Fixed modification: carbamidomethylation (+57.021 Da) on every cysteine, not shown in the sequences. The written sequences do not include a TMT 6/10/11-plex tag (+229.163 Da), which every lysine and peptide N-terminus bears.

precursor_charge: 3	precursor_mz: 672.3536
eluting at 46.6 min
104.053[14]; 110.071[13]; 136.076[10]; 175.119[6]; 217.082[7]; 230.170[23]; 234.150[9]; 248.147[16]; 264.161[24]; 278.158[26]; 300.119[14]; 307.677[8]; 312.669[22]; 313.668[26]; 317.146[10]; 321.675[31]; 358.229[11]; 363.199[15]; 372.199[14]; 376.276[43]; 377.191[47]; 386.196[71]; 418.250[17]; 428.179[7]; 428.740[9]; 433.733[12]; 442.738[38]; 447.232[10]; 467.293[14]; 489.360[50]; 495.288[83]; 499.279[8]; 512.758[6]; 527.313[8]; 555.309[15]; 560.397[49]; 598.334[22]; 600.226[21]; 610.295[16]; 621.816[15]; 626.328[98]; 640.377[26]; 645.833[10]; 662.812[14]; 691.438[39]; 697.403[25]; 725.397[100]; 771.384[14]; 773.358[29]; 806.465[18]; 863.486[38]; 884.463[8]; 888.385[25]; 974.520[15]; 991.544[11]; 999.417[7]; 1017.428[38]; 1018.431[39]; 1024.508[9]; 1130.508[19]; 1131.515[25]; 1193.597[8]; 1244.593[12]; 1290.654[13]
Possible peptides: {"AGHMVPSDQGDMALK": "almost certain, 99%"}
PTMs: only the fixed ones
Precursor error: +0.4 ppm
Intensity explained: 55%
Bond coverage: 12 of 14
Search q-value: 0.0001
Protein: Carboxypeptidase (SCPEP1, A0ABI7ZWC6)
Residues: 426-440
Precursor neutral mass: 2014.039 Da
Stretches of unproven order: A1-G2, S7-D8
Annotation:
* 104.053 = Imm-M
* 110.071 = Imm-H
* 230.170 = cleaved tag
* 248.147 = b3^2
* 300.119 = int(PSD)
* 313.668 = b4^2
* 358.229 = b2
* 363.199 = b5^2
* 376.276 = y1
* 428.179 = int(PSDQ)
* 467.293 = a3
* 489.360 = y2
* 495.288 = b3
* 512.758 = b8^2
* 560.397 = y3
* 598.334 = a4
* 600.226 = int(PSDQGD)
* 626.328 = b4
* 645.833 = y10^2
* 662.812 = b11^2
* 691.438 = y4
* 697.403 = a5
* 725.397 = b5
* 806.465 = y5
* 863.486 = y6
* 974.520 = y7-NH3
* 991.544 = y7
* 1024.508 = b8
* 1193.597 = y9
* 1290.654 = y10
Probable co-eluting peptide: STHSELLEDYYQSGR, 3+, precursor 672.00. Ions: y1 175.119, b2 418.250, y4 447.232, b3 555.309, y5 610.295, b5 771.384, y6 773.358, b6 884.463, y7 888.385, y8 1017.428, y9 1130.508

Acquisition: The analysed material came from Felis catus. Sample details: material: kidney medulla. The protein sample was treated with trypsin for digestion. The spectra were recorded on Orbitrap Fusion Lumos.